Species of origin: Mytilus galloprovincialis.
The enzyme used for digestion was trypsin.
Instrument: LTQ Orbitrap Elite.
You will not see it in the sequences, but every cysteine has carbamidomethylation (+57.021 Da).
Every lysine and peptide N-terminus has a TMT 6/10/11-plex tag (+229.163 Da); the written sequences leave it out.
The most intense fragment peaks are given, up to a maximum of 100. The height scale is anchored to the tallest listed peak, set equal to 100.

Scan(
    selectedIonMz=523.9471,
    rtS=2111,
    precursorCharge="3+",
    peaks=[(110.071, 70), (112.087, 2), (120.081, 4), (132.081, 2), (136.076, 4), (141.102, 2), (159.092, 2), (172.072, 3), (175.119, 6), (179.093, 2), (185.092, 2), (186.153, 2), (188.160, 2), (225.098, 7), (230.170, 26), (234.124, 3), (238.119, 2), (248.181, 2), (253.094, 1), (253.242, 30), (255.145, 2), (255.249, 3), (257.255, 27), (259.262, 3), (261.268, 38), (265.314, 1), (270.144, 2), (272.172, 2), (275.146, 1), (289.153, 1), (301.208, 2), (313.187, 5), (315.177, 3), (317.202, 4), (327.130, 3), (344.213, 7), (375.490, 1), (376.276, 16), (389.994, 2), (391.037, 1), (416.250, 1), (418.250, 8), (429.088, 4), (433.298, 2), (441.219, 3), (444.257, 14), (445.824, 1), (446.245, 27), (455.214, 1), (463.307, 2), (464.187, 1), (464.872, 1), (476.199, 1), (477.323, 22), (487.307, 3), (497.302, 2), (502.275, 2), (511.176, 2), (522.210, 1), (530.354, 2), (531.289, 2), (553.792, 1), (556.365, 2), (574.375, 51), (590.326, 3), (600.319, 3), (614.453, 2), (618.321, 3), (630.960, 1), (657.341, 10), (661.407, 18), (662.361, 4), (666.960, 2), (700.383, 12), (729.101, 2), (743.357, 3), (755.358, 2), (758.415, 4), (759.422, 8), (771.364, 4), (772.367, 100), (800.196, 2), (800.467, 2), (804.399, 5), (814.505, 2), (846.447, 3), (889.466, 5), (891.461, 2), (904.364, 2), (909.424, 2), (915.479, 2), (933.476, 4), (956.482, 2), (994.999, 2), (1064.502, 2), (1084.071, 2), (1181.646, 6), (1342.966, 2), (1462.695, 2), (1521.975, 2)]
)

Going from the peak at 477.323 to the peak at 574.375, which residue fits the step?
The residue matching the gap of 97.052 is proline (P), residue mass 97.053.

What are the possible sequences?
SEPGGDHSPTK (99%)

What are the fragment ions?
b6 at 772.367; imm. H at 110.071; y3 at 574.375; b2 at 446.245; tag ion at 230.170; y2 at 477.323; y4 at 661.407; y1 at 376.276; b5 at 657.341; a2 at 418.250; HS internal at 225.098; b1 at 317.202; b4 at 600.319; PGGD internal at 327.130; b7 at 909.424; SP internal at 185.092; y3-H2O at 556.365; y9-H2O++ at 553.792; DH internal at 253.094; b7++ at 455.214; PGGDH internal at 464.187

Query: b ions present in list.
b1, b2, b4, b5, b6 and b7.

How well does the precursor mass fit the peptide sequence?
By calculation the m/z is 523.9473, which means an error of -0.4 ppm.

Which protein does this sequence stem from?
WD repeat-containing protein 63 (MGAL_10B057139, A0A8B6FPZ4), residues 645 to 655.